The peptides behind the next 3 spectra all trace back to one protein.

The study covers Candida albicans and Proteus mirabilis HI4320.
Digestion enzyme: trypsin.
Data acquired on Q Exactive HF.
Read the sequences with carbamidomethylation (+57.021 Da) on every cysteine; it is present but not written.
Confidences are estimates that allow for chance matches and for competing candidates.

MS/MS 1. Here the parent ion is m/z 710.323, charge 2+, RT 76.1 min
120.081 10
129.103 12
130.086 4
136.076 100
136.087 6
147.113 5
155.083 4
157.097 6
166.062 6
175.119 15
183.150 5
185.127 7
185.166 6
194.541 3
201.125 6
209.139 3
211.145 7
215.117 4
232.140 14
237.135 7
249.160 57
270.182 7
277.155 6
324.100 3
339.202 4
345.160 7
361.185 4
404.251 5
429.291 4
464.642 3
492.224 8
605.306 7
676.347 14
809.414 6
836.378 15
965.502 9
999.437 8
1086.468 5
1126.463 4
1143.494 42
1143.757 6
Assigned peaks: 175.119 y1+; 232.140 y2+; 361.185 y3+; 492.224 y4+; 605.306 y5+; 676.347 y6+; 836.378 y7+; 999.437 y8+; 1086.468 y9+; 1143.494 y10+; 277.155 b2+; 215.117 y2-NH3+; 1126.463 y10-NH3+; 249.160 a2+; 185.127 internal-AL; 324.100 internal-YC; 345.160 internal-CAL; 136.076 Imm-Y
Sequence: YIGSYCALMEGR
Confidence in the match: near certain, 99%

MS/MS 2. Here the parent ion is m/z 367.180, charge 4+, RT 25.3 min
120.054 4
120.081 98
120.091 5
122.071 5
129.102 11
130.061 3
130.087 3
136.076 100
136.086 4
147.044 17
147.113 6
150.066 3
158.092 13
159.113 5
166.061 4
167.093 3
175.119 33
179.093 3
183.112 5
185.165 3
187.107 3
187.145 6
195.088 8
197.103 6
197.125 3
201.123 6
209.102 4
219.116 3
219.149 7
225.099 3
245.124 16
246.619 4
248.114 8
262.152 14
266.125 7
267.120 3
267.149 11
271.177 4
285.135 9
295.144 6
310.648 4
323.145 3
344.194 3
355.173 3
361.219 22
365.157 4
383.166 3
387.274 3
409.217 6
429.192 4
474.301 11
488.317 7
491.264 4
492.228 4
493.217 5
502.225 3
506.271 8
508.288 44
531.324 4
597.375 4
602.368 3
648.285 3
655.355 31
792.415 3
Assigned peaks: 175.119 y1+; 262.152 y2+; 361.219 y3+; 508.288 y4+; 655.355 y5+; 792.415 y6+; 429.192 b4+; 158.092 y1-NH3+; 245.124 y2-NH3+; 344.194 y3-NH3+; 491.264 y4-NH3+; 159.113 internal-VS-CO; 167.093 internal-HG-CO; 187.107 internal-VS; 195.088 internal-HG; 197.103 internal-SH-CO; 209.102 internal-AH; 225.099 internal-SH; 266.125 internal-GAH; 267.149 internal-FF-CO; 285.135 internal-HF; 295.144 internal-FF; 323.145 internal-GAHG; 383.166 internal-HGTS; 120.081 Imm-F; 136.076 Imm-Y
Sequence: YGAHGTSHFFVSR
Confidence in the match: near certain, 99%

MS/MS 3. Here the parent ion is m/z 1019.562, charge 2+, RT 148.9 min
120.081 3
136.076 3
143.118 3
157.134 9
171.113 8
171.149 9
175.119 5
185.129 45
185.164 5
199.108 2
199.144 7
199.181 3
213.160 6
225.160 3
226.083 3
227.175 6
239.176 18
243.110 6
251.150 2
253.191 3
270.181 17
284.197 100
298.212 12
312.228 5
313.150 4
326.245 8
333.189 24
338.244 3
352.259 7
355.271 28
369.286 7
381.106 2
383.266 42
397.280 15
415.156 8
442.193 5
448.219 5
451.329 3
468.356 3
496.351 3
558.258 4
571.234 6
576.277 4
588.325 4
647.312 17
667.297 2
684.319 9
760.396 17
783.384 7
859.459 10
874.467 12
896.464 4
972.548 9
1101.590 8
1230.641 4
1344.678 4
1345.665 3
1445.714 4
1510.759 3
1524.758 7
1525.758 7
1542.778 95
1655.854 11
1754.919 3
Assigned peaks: 175.119 y1+; 333.189 y3+; 448.219 y4+; 576.277 y5+; 647.312 y6+; 760.396 y7+; 859.459 y8+; 972.548 y9+; 1101.590 y10+; 1230.641 y11+; 1344.678 y12+; 1445.714 y13+; 1542.778 y14+; 1655.854 y15+; 1754.919 y16+; 185.129 b2+; 284.197 b3+; 383.266 b4+; 496.351 b5+; 558.258 y5-H2O+; 1524.758 y14-H2O+; 1525.758 y14-NH3+; 157.134 a2+; 355.271 a4+; 468.356 a5+; 143.118 internal-AV-CO; 171.113 internal-AV; 171.149 internal-VV-CO; 185.164 internal-VI-CO; 199.108 internal-PT; 199.144 internal-VV; 213.160 internal-VI; 270.181 internal-AVV; 312.228 internal-VVI; 313.150 internal-PTN; 326.245 internal-LVI; 397.280 internal-LVIA; 442.193 internal-PTNE; 571.234 internal-PTNEE; 684.319 internal-PTNEEL
Sequence: LAVVIPTNEELVIAQDASR
Confidence in the match: near certain, 99%

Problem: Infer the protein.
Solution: Acetate kinase (ackA, B4EZD9, Proteus mirabilis).

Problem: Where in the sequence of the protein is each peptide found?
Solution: YGAHGTSHFFVSR (179-191), YIGSYCALMEGR (313-324), LAVVIPTNEELVIAQDASR (379-397).

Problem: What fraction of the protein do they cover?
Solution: They account for 44 of the protein's 400 residues (11%).